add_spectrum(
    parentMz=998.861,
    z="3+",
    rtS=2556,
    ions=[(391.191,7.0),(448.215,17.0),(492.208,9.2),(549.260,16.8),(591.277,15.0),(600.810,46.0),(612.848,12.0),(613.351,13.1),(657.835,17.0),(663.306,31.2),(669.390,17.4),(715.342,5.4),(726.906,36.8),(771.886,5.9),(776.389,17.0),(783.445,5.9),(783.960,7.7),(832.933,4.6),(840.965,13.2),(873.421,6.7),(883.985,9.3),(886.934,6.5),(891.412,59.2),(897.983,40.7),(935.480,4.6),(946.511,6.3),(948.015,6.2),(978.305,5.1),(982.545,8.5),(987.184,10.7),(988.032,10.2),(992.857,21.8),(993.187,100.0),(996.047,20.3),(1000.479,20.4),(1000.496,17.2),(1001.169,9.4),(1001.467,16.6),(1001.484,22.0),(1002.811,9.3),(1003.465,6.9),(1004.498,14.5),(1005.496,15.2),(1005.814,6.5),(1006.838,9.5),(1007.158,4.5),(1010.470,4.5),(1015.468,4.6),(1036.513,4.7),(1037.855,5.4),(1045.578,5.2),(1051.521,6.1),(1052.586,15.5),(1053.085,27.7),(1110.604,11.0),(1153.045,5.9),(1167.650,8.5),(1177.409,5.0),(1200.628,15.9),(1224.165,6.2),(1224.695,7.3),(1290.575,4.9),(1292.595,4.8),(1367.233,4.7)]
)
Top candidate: FETNVPKPVIVIDIDNPVLDLNTGESR
Probability correct: 99%
Mods: none
Formula: C133H216N34O44
Theoretical neutral mass: 2993.5710 Da
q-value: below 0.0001
Measured neutral mass: 2993.561 Da
Fragment assignments: 391.19 is y3, 448.22 is y4, 492.21 is b4, 549.26 is y5, 591.28 is b5, 600.81 is y11^2, 612.85 is b11^2, 613.35 is b11^2 M+1, 657.84 is y12^2, 663.31 is y6, 669.39 is b12^2, 715.34 is y13^2, 726.91 is b13^2, 771.89 is y14^2, 776.39 is y7, 783.45 is b14^2, 840.97 is b15^2, 891.41 is y8, 897.98 is b16^2, 935.48 is y17^2, 946.51 is b17^2, 992.86 is precursor-18^3, 993.19 is precursor-17^3, 996.05 is b18^2, 1004.50 is y9, 1005.50 is y9 M+1, 1052.59 is b19^2, 1053.09 is b19^2 M+1, 1200.63 is y11, 1224.70 is b11, 1367.23 is b25^2

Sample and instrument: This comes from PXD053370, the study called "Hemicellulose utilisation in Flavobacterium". The sample comes from Flavobacterium sp. F52. Enzyme used for proteolysis: trypsin. The mass spectrometer was Orbitrap Fusion.